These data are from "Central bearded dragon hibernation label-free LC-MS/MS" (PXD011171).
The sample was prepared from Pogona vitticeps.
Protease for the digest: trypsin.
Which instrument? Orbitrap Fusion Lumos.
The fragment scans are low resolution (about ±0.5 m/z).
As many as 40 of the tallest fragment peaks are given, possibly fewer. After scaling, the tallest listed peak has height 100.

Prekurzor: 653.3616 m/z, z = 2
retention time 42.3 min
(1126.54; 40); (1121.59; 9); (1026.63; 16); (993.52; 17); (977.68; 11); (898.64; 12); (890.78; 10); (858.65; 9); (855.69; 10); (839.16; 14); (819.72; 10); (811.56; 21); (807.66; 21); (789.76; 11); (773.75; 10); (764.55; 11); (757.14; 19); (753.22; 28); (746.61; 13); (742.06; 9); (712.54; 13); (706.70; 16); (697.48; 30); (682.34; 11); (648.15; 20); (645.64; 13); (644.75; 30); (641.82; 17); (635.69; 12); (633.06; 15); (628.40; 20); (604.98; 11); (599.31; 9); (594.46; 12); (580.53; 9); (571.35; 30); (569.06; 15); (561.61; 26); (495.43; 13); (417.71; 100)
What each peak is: 495.43 [y(4)], 594.46 [y(5) +V], 764.55 [y(7) +GI], 993.52 [y(9) +ND], 1121.59 [y(10) +K], 561.61 [y(10)(2+)], 599.31 [b(6)], 712.54 [b(7) +I], 811.56 [b(8) +V], 898.64 [b(9) +S], 1026.63 [b(10) +K], 644.75 [p-H2O(2+)]
Top candidate: LAKNDGIVSKNF
Probability: 99%
PTMs: none
Elemental formula: C58H96N16O18
Error: -0.2 ppm
Explained intensity: 26%
From protein: 40S ribosomal protein S21 (RPS21, A0A6J0USW5)
Location: 72-83
Organism: Pogona vitticeps